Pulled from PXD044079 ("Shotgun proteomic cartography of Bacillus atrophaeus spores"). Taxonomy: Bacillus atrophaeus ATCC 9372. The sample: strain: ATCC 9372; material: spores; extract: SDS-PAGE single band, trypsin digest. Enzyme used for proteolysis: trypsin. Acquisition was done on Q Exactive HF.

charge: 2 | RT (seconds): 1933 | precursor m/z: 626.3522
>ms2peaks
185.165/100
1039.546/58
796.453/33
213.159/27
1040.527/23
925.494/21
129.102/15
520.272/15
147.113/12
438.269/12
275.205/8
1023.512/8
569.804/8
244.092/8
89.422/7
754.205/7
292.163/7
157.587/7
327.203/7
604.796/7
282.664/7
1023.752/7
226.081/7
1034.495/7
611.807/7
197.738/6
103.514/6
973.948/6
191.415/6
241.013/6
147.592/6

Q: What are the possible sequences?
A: LVNEGSTIYKK
Conf.: 0.99

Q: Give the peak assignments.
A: 147.113 is y(1); 275.205 is y(2); 438.269 is y(3); 796.453 is y(7); 925.494 is y(8); 1039.546 is y(9); 520.272 is y(9)++; 569.804 is y(10)++; 213.159 is b(2); 327.203 is b(3); 129.102 is y(1)-H2O; 185.165 is a(2); 226.081 is NE-H2O internal; 244.092 is NE internal; 292.163 is YK internal

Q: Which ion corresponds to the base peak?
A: mz=185.165; ion=a(2); description=the first 2 residues (LV), charge 1+, minus CO